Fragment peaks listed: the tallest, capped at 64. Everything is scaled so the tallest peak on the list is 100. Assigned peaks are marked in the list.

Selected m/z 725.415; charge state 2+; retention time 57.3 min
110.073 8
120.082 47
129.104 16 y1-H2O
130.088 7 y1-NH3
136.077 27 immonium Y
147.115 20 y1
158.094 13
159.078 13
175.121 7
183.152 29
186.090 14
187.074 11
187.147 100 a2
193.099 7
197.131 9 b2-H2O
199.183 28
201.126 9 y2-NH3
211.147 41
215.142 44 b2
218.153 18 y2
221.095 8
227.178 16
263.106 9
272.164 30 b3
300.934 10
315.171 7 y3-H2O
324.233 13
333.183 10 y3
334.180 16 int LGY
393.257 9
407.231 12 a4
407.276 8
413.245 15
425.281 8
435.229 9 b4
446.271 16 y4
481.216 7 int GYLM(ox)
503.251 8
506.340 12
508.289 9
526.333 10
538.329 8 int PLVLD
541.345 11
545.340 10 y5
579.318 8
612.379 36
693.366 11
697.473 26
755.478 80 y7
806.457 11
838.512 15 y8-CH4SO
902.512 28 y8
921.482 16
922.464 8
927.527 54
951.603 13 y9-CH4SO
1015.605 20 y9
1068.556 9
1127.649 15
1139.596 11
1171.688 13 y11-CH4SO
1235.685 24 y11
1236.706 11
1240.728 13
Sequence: TLGYLM(ox)PLVLDAK
Est. probability: 0.99
Chemical formula: C67H112N14O19S
Share of listed intensity explained: 49%
Backbone bonds with an ion: 10 of 12
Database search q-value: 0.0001
Order taken from the database: T1-L2, P7-L8

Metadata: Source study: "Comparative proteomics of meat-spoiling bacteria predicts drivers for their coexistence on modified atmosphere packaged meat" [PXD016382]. Sample conditions: material: bacterial cells; medium: meat simulation medium; time: exponential growth phase. Proteolysis was carried out with trypsin. The spectra come from Q Exactive HF-X, and fragmentation was by HCD.